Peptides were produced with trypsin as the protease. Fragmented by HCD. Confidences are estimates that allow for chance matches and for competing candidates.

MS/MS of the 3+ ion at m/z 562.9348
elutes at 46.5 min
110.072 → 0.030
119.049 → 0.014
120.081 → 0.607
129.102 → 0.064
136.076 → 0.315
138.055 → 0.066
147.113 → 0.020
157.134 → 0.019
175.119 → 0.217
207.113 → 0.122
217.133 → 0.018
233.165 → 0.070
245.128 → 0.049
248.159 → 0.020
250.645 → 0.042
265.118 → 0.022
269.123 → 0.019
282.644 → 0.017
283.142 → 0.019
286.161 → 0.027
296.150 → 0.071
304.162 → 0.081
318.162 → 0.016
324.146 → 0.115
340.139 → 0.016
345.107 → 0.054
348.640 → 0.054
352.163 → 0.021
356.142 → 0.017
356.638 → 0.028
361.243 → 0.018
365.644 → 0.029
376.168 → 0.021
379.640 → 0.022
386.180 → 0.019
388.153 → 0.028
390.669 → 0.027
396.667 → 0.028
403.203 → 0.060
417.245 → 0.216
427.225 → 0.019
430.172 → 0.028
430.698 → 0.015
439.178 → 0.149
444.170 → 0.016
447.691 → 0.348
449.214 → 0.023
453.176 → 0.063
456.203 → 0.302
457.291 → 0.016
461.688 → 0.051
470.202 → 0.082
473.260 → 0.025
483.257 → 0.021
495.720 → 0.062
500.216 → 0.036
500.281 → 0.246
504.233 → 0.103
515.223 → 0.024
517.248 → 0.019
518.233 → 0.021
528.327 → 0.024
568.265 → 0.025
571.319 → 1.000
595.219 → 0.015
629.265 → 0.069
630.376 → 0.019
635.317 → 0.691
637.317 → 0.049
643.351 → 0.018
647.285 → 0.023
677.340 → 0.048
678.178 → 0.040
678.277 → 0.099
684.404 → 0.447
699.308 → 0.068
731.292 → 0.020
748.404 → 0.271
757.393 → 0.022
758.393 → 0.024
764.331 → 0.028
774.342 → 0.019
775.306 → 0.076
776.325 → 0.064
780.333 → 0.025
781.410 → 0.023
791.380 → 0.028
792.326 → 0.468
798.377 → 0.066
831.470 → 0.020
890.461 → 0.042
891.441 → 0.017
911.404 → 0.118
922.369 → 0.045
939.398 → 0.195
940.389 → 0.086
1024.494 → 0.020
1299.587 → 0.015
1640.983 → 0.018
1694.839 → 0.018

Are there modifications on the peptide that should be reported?
The answer is yes: oxidation on M10.

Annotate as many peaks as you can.
| m/z | ion |
|---|---|
| 175.119 | y1 |
| 304.162 | y2 |
| 417.245 | y3 |
| 282.644 | y4²⁺ |
| 635.317 | y5 |
| 318.162 | y5²⁺ |
| 748.404 | y6 |
| 449.214 | b3 |
| 678.277 | b5 |
| 792.326 | b6 |
| 396.667 | b6²⁺ |
| 939.398 | b7 |
| 470.202 | b7²⁺ |
| 500.281 | y4-CH4SO |
| 250.645 | y4-CH4SO²⁺ |
| 571.319 | y5-CH4SO |
| 286.161 | y5-CH4SO²⁺ |
| 684.404 | y6-CH4SO |
| 831.470 | y7-CH4SO |
| 775.306 | b6-NH3 |
| 388.153 | b6-NH3²⁺ |
| 922.369 | b7-NH3 |
| 461.688 | b7-NH3²⁺ |
| 518.233 | b8-NH3²⁺ |
| 265.118 | a2 |
| 764.331 | a6 |
| 911.404 | a7 |
| 386.180 | internal RDN |
| 515.223 | internal ERDN |
| 120.081 | immonium F |
| 136.076 | immonium Y |

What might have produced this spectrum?
YERDNNFLAM(+15.99)LER
Posterior probability: 99%

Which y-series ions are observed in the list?
y1, y2, y3, y4, y5 and y6.

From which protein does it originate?
Protein N-lysine methyltransferase METTL21A (METTL21A, Q8WXB1), residues 177 to 189.

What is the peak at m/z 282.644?
Assignment for m/z 282.644: y4²⁺, i.e. the last 4 residues (MLER), charge 2+.